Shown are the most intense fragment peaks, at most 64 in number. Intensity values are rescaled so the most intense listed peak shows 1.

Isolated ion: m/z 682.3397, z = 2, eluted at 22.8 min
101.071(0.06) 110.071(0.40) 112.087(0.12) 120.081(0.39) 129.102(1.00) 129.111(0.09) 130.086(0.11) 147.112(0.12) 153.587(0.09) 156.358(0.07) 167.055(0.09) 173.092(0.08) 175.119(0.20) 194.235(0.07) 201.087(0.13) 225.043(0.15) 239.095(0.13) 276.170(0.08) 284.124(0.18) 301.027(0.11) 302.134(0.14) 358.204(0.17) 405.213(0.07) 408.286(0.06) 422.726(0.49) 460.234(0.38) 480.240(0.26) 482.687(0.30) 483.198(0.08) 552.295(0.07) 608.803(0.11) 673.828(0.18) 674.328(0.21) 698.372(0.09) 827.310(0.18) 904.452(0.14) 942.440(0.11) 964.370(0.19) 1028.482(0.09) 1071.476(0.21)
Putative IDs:
* FKEDEVRPMGR, probability 0.99
Modified residues: none
Molecular formula: C58H94N18O18S
Precursor error: -4.8 ppm
Intensity explained: 41%
Residues whose order the peaks leave open: V6-R7, P8-G10
Annotation: 112.087 [imm. R-NH3], 120.081 [imm. F], 175.119 [y1+], 276.170 [b2+], 358.204 [y6++], 405.213 [b3+], 422.726 [y7++], 460.234 [y4+], 480.240 [y8++], 608.803 [y10++], 673.828 [p-NH3++], 674.328 [p-NH3++ iso1], 698.372 [y6-NH3+], 904.452 [b7+], 942.440 [y8-NH3+]

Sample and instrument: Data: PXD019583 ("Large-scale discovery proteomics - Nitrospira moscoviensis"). Organism: Nitrospira moscoviensis. Experimental condition: run type: fraction series; strain: M-1; genome: NZ_CP011801.1; material: cells; medium: NOB mineral salts medium with nitrite; setting: membrane bioreactor, steady state; extract: soluble protein fraction, high pH reversed-phase fractionated; fraction: high pH fraction 3. The enzyme used for digestion was trypsin. Source instrument: Q Exactive.